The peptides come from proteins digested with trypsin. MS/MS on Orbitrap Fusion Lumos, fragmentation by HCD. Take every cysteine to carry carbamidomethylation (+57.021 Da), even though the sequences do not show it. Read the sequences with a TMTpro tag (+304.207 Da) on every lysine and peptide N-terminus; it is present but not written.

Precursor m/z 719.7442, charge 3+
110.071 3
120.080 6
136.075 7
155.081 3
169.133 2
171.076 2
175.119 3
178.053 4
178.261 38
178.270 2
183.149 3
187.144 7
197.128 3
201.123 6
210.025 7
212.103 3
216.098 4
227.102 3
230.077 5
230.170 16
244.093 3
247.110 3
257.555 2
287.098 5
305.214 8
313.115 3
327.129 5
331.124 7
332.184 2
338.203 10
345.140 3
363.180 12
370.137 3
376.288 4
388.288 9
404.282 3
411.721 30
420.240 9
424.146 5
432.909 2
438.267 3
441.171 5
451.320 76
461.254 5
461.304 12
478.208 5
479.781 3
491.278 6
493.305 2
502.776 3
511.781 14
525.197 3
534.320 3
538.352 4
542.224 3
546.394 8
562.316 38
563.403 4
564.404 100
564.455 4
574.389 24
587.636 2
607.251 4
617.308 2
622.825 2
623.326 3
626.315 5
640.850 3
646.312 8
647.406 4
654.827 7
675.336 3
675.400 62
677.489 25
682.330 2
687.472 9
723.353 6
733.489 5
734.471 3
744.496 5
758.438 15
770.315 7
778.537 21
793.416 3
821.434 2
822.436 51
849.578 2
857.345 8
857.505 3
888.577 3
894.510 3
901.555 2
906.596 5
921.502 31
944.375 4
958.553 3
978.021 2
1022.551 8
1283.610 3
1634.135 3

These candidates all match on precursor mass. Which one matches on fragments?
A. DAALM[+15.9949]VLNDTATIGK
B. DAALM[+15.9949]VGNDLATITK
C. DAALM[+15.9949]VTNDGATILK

Answer: C

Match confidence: 99%
Annotation:
564.404 y2
451.320 y1
675.400 b4
822.436 b5
562.316 b3
921.502 b6
677.489 y3
778.537 y4
758.438 b5-CH4SO
420.240 b1
1022.551 b7
305.214 whole tag
546.394 y2-H2O
331.124 internal TND
491.278 b2
201.123 internal VT
230.077 internal ND
287.098 internal NDG
906.596 y6
216.098 internal TN
647.406 a4
247.110 internal M[+15.9949]V
534.320 a3
244.093 internal DGA
857.505 b6-CH4SO
888.577 y6-H2O
958.553 b7-CH4SO
345.140 internal DGAT
313.115 internal TND-H2O
849.578 y5